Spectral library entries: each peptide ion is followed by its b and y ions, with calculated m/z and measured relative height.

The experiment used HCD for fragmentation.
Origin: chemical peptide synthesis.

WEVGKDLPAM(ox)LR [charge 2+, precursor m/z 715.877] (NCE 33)
316.13/1.000 b2
603.33/0.730 y5
831.44/0.510 y7
558.32/0.450 y10++
1016.56/0.420 y9
1115.62/0.230 y10
508.78/0.170 y9++
622.84/0.140 y11++
175.12/0.120 y1
415.20/0.120 b3
480.27/0.100 y8++
828.43/0.090 b7
959.53/0.090 y8
288.20/0.040 y2
600.31/0.040 b5
1244.67/0.040 y11
472.22/0.030 b4
506.28/0.030 y4
435.24/0.020 y3
1256.63/0.010 b11

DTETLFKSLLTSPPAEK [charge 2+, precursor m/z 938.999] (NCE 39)
541.30/1.000 y5
444.25/0.320 y4
447.17/0.190 b4
217.08/0.180 b2
628.33/0.120 y6
346.12/0.110 b3
147.11/0.070 y1
276.16/0.070 y2
347.19/0.060 y3
729.38/0.060 y7
922.45/0.060 b8
1042.58/0.060 y10
560.26/0.050 b5
1170.67/0.050 y11
842.46/0.040 y8
955.55/0.030 y9
1035.54/0.020 b9
1317.74/0.020 y12

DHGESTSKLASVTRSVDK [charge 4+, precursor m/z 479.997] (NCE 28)
555.63/1.000 y16+++
481.77/0.614 y9++
538.31/0.614 y10++
253.09/0.579 b2
590.96/0.562 b17+++
147.11/0.281 y1
493.61/0.228 y14+++
446.25/0.158 y8++
439.16/0.105 b4
478.23/0.105 b9++
602.36/0.105 y11++
645.87/0.105 y12++
739.91/0.088 y14++
714.27/0.070 b7
310.11/0.053 b3
359.21/0.053 y10+++
401.91/0.053 y11+++
430.92/0.053 y12+++
513.75/0.053 b10++
526.19/0.053 b5
536.62/0.053 y15+++
552.62/0.053 b16+++
604.34/0.053 y5
627.24/0.053 b6
842.36/0.053 b8
262.14/0.035 y2
448.24/0.035 y4
519.59/0.035 b15+++
557.26/0.035 b11++
696.40/0.035 y13++
962.53/0.035 y9

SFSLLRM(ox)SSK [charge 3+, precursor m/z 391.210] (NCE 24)
469.26/1.000 y8++
542.79/0.120 y9++
235.11/0.080 b2
425.74/0.060 y7++
147.11/0.030 y1
369.20/0.030 y6++
737.40/0.020 y6
234.14/0.010 y2
624.31/0.010 y5

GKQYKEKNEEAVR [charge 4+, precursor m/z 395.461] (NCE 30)
345.22/1.000 y3
274.19/0.380 y2
175.12/0.360 y1
474.27/0.340 y4
186.12/0.210 b2
603.31/0.130 y5
314.18/0.120 b3
717.35/0.090 y6
423.23/0.080 y7++
477.25/0.080 b4
487.75/0.070 y8++
551.80/0.060 y9++
553.29/0.060 b9++
369.19/0.050 b9+++
412.21/0.050 b10+++
488.76/0.050 b8++
367.70/0.040 b6++
368.20/0.040 y9+++
431.74/0.040 b7++
465.24/0.040 y11+++
173.12/0.030 y3++
326.18/0.030 b8+++
359.18/0.020 y6++
422.55/0.020 y10+++
507.94/0.020 y12+++
617.81/0.020 b10++
633.33/0.020 y10++
845.45/0.020 y7
303.17/0.010 b5++
435.89/0.010 b11+++
605.34/0.010 b5

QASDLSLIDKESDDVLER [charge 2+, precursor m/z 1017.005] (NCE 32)
1205.56/1.000 y10
1318.65/0.770 y11
1090.54/0.650 y9
1518.76/0.490 y13
962.44/0.470 y8
516.31/0.460 y4
631.34/0.430 y5
833.40/0.420 y7
175.12/0.320 y1
1431.73/0.290 y12
816.43/0.250 y14++
402.16/0.220 b4
917.46/0.200 y16++
200.10/0.160 b2
417.25/0.130 y3
515.25/0.110 b5
602.28/0.100 b6
873.94/0.100 y15++
603.29/0.090 y10++
716.37/0.090 y12++
759.89/0.090 y13++
715.36/0.080 b7
746.37/0.080 y6
952.98/0.080 y17++
1631.85/0.080 y14
287.14/0.070 b3
304.16/0.070 y2
545.77/0.060 y9++
659.83/0.050 y11++
943.47/0.050 b9
1833.91/0.050 y16
828.45/0.040 b8
1402.67/0.040 b13

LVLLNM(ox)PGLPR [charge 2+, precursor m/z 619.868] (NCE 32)
539.33/1.000 y5
213.16/0.910 b2
800.41/0.690 y7
1026.58/0.500 y9
913.49/0.430 y8
326.24/0.400 b3
272.17/0.330 y2
686.37/0.210 y6
513.79/0.110 y9++
400.71/0.080 y7++
442.28/0.050 y4
457.25/0.050 y8++
175.12/0.040 y1
385.26/0.040 y3
343.69/0.030 y6++
439.33/0.030 b4
700.41/0.030 b6
553.37/0.020 b5
1125.64/0.020 y10
563.33/0.010 y10++

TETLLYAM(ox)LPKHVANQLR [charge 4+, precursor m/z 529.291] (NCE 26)
835.46/1.000 y14++
778.92/0.960 y13++
231.10/0.800 b2
557.31/0.680 y14+++
628.69/0.640 y16+++
697.39/0.520 y12++
519.62/0.420 y13+++
595.01/0.260 y15+++
531.81/0.220 y9++
661.87/0.170 y11++
332.15/0.160 b3
601.34/0.140 y5
465.26/0.110 y12+++
558.31/0.110 b5
530.30/0.100 y4
588.35/0.070 y10++
671.70/0.050 y17+++
419.24/0.040 y7++
700.41/0.040 y6
175.12/0.030 y1
350.71/0.030 y6++
445.23/0.030 b4
837.47/0.030 y7
892.01/0.030 y15++
441.58/0.020 y11+++
483.29/0.020 y8++
505.27/0.020 b13+++
707.87/0.020 b12++
1062.62/0.020 y9
265.66/0.010 y4++
288.20/0.010 y2
757.41/0.010 b13++

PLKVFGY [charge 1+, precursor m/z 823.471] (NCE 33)
438.31/1.000 b4
339.24/0.590 b3
211.14/0.280 b2
585.38/0.270 b5
613.33/0.240 y5
642.40/0.090 b6
386.17/0.080 y3
182.08/0.040 y1
726.42/0.040 y6
239.10/0.020 y2

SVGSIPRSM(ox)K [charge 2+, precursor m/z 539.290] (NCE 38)
891.47/1.000 y8
634.33/0.836 y5
187.11/0.574 b2
244.13/0.164 b3
331.16/0.115 b4
747.42/0.098 y6
834.45/0.098 y7
446.24/0.066 y8++
147.11/0.049 y1
317.67/0.049 y5++
374.21/0.016 y6++
537.28/0.016 y4

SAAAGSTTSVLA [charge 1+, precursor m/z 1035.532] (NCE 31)
358.17/1.000 b5
301.15/0.840 b4
445.20/0.840 b6
546.25/0.640 b7
833.40/0.640 b10
734.33/0.520 b9
230.11/0.480 b3
946.48/0.480 b11
647.30/0.400 b8

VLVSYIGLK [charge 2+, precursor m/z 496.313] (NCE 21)
779.47/1.000 y7
213.16/0.640 b2
680.40/0.310 y6
892.55/0.090 y8
312.23/0.080 b3
390.24/0.070 y7++
446.78/0.040 y8++
593.37/0.040 y5
317.22/0.020 y3
430.30/0.020 y4
399.26/0.010 b4

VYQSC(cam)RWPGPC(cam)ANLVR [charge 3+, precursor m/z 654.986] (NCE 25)
850.91/1.000 y14++
786.88/0.860 y13++
492.26/0.210 y9++
263.14/0.180 b2
743.36/0.180 y12++
932.44/0.180 y15++
415.22/0.150 y7++
983.51/0.120 y9
829.43/0.110 y7
980.44/0.110 b7
391.20/0.090 b3
886.46/0.080 y8
663.35/0.070 y11++
490.72/0.040 b7++
567.76/0.040 b9++
616.29/0.040 b10++
1134.51/0.040 b9
572.35/0.030 y5
585.30/0.030 y10++
732.38/0.030 y6
794.36/0.030 b6
175.12/0.020 y1
501.31/0.010 y4
539.25/0.010 b8++

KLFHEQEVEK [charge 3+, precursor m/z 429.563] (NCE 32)
449.72/1.000 y7++
147.11/0.734 y1
523.25/0.443 y8++
761.37/0.380 y6
276.16/0.354 y2
579.79/0.342 y9++
456.73/0.316 b7++
375.22/0.253 y3
898.43/0.215 y7
504.27/0.190 y4
526.31/0.165 b4
632.33/0.152 y5
912.46/0.139 b7
328.18/0.114 b5++
392.21/0.114 b6++
263.66/0.076 b4++
389.25/0.051 b3
506.27/0.051 b8++
570.79/0.038 b9++
783.41/0.038 b6
242.19/0.025 b2
1011.53/0.025 b8
1045.49/0.025 y8